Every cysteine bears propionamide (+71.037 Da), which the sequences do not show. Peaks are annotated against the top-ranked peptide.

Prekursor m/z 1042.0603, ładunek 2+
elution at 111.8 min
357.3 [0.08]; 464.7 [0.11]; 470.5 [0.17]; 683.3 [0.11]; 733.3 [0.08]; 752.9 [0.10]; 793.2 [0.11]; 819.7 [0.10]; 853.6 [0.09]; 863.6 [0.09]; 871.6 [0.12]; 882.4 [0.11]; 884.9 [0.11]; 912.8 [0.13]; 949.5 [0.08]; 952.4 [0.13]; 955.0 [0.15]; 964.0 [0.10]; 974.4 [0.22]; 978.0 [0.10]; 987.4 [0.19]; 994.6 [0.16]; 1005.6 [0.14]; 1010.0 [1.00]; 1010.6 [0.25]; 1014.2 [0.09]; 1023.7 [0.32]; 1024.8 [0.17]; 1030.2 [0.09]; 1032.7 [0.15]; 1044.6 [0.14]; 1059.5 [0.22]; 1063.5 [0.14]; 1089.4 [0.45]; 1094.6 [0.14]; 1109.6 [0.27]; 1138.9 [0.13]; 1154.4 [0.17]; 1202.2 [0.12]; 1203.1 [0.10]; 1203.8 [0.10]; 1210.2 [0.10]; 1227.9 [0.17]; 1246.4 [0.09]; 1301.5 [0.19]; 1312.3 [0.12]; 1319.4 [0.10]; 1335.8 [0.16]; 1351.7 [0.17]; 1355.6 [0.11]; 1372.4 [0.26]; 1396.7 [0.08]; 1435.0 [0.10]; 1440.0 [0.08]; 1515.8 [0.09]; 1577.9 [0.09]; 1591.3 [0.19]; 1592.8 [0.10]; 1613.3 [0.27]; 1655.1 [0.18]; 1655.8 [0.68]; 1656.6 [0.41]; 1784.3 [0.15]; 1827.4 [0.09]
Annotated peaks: 1655.8 y15 | 1089.4 y9 | 1656.6 y15+i | 1109.6 b11 | 1372.4 y12 | 974.4 y8 | 1301.5 y11 | 1351.7 b13 | 994.6 b10 | 683.3 a7 | 1355.6 y12-NH3 | 949.5 y17^2
Call: GKIEPADAVIDEIM[Oxidation]DPILK
Estimated confidence: firm
Modifications: oxidation on M14
Elemental formula: C92H155N21O31S
Monoisotopic mass: 2082.0919 Da
Precursor mass error: +6.8 ppm
Intensity explained: 29%
Backbone bonds with an ion: 7 of 18
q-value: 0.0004
Protein match: Dihydroxyacetone kinase subunit DhaK (CPZ25_014550, A0A4P9CD33)
Protein positions: 230-248
Taxon: Eubacterium maltosivorans
Measured neutral mass: 2082.106 Da

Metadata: This one is from Eubacterium maltosivorans. Experimental condition: material: cells; time: late exponential phase. Peptides were produced with trypsin as the protease. Spectra were recorded on LTQ Orbitrap using CID fragmentation. Fragment tolerance: 0.5 m/z.